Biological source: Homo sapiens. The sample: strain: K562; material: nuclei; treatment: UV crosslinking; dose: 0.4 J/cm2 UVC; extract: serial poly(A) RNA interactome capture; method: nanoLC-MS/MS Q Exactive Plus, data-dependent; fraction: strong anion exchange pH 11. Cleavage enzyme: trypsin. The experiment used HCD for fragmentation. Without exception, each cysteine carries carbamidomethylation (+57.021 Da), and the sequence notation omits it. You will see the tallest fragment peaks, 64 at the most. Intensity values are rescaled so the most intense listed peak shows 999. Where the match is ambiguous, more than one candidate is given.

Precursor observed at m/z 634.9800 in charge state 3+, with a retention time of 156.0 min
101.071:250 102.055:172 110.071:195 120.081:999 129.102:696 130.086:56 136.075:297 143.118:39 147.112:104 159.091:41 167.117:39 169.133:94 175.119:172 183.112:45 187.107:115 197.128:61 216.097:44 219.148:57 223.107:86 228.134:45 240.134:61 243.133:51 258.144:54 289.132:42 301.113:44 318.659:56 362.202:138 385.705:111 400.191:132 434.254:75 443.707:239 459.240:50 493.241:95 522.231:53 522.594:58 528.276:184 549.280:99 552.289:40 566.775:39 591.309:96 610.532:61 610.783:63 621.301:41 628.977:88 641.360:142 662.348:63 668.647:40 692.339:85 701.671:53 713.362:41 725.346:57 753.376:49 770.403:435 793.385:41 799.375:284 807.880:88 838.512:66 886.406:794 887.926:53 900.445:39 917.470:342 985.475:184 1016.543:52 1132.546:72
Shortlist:
#1 KNEGVIEFVSYSDMKR picked at isotope +1	90%
PTMs: none
Order taken from the database: K1-V5, M14-K15
Assignments:
101.071 250 unassigned
102.055 172 Imm-E
110.071 195 unassigned
120.081 999 Imm-F
129.102 696 unassigned
130.086 56 unassigned
136.075 297 Imm-Y
143.118 39 unassigned
147.112 104 unassigned
159.091 41 unassigned
167.117 39 unassigned
169.133 94 unassigned
175.119 172 y1
183.112 45 unassigned
187.107 115 int VS
197.128 61 unassigned
216.097 44 unassigned
219.148 57 unassigned
223.107 86 unassigned
228.134 45 unassigned
240.134 61 unassigned
243.133 51 int IE
258.144 54 unassigned
289.132 42 unassigned
301.113 44 int NEG
318.659 56 y5^2
362.202 138 unassigned
385.705 111 b7^2
400.191 132 y6^2
434.254 75 y3
443.707 239 y7^2
459.240 50 b8^2
493.241 95 y8^2
522.231 53 unassigned
522.594 58 unassigned
528.276 184 b5
549.280 99 y4
552.289 40 b10^2
566.775 39 y9^2
591.309 96 unassigned
610.532 61 unassigned
610.783 63 unassigned
621.301 41 unassigned
628.977 88 parent-NH3^3
641.360 142 b6
662.348 63 unassigned
668.647 40 unassigned
692.339 85 unassigned
701.671 53 unassigned
713.362 41 unassigned
725.346 57 unassigned
753.376 49 b7-NH3
770.403 435 b7
793.385 41 unassigned
799.375 284 y6
807.880 88 unassigned
838.512 66 unassigned
886.406 794 y7
887.926 53 unassigned
900.445 39 b8-NH3
917.470 342 b8
985.475 184 y8
1016.543 52 b9
1132.546 72 y9